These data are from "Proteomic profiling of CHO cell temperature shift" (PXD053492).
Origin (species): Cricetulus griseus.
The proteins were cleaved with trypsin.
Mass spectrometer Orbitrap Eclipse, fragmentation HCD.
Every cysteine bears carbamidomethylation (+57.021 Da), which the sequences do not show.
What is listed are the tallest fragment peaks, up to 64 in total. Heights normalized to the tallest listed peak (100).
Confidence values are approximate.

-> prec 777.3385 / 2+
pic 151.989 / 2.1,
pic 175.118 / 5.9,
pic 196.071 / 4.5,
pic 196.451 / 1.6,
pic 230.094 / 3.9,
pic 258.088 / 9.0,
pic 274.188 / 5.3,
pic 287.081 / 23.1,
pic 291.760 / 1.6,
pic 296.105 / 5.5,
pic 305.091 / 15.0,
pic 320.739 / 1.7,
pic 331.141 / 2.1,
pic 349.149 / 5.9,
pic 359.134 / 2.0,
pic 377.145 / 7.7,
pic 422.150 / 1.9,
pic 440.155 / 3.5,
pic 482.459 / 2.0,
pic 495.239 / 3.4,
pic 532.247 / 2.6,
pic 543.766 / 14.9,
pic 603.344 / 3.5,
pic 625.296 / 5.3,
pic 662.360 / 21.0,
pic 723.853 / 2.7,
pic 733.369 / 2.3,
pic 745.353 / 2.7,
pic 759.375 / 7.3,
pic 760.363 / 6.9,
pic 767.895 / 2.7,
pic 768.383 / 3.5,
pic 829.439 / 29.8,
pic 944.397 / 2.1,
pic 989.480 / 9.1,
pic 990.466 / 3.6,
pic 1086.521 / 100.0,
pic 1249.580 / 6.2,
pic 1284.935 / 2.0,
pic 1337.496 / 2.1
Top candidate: GSCYPCPETVEVR, 0.99
Modifications: only the fixed ones | Formula: C64H100N18O23S2 | Explained intensity: 69% | Bonds covered: 7 of 12 | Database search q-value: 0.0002 | Residues whose order the peaks leave open: G1-C3, P7-E8, T9-E11
Peak labels: 1086.521 is y9; 829.439 is y7; 287.081 is b3-H2O; 305.091 is b3; 543.766 is y9 2+; 989.480 is y8; 258.088 is internal-PC; 1249.580 is y10; 175.118 is y1; 274.188 is y2; 625.296 is y10 2+; 230.094 is internal-PC-CO; 603.344 is y5; 495.239 is y8 2+